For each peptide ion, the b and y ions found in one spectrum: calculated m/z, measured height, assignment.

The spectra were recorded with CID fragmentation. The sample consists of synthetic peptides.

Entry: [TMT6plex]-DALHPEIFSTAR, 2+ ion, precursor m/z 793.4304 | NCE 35
345.197 96 b1
347.204 2 y3
416.234 24 b2
434.236 2 y4
446.740 7 b6^2
460.745 2 y8^2
503.282 6 b7^2
529.318 36 b3
576.816 5 b8^2
581.304 5 y5
620.332 3 b9^2
621.336 6 y11^2
666.377 48 b4
694.388 15 y6
706.375 4 b11^2
763.430 27 b5
823.431 5 y7
892.473 9 b6
920.484 100 y8
1005.557 5 b7
1057.542 36 y9
1152.625 2 b8
1170.627 7 y10
1239.657 2 b9
1241.664 26 y11
1340.705 1 b10
1411.742 5 b11

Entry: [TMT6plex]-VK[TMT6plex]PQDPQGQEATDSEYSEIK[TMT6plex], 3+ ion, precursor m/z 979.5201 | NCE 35
329.239 2 b1
343.752 3 b2^2
376.276 8 y1
456.308 2 b4^2
489.360 7 y2
513.821 100 b5^2
618.402 4 y3
626.377 3 b7^2
654.887 3 b8^2
686.497 8 b2
705.434 13 y4
718.917 8 b9^2
783.549 20 b3
818.957 16 b11^2
868.498 14 y5
869.480 19 b12^2
907.436 2 y14^2
911.608 4 b4
926.994 39 b13^2
955.963 11 y15^2
997.540 3 y6
1013.476 1 y16^2
1026.635 28 b5
1035.031 14 b15^2
1084.572 19 y7
1116.563 12 b16^2
1126.032 1 y18^2
1160.079 4 b17^2
1199.599 7 y8
1224.600 12 b18^2
1251.746 3 b7
1281.142 14 b19^2
1300.647 9 y9
1304.661 4 y19^2
1308.768 1 b8
1371.684 10 y10
1436.826 1 b9
1500.727 3 y11
1685.807 2 y13
1910.918 20 y15

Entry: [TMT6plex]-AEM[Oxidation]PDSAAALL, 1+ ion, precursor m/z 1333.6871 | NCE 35
430.250 8 b2
577.285 9 b3
757.409 3 y8
789.365 32 b5
876.397 6 b6
904.444 1 y9
947.434 19 b7
1018.471 32 b8
1089.508 53 b9
1202.592 100 b10

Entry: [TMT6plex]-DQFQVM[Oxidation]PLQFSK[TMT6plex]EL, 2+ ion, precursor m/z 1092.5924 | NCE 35
345.197 20 b1
473.256 10 b2
618.402 10 y3
620.324 15 b3
705.434 25 y4
748.383 60 b4
847.451 85 b5
852.503 30 y5
962.524 40 b12^2
980.561 25 y6
994.487 80 b6
1027.045 50 b13^2
1190.698 100 y8
1204.623 15 b8
1332.682 15 b9
1337.734 30 y9
1436.802 10 y10
1479.750 10 b10
1564.861 5 y11
1711.929 5 y12
1839.988 10 y13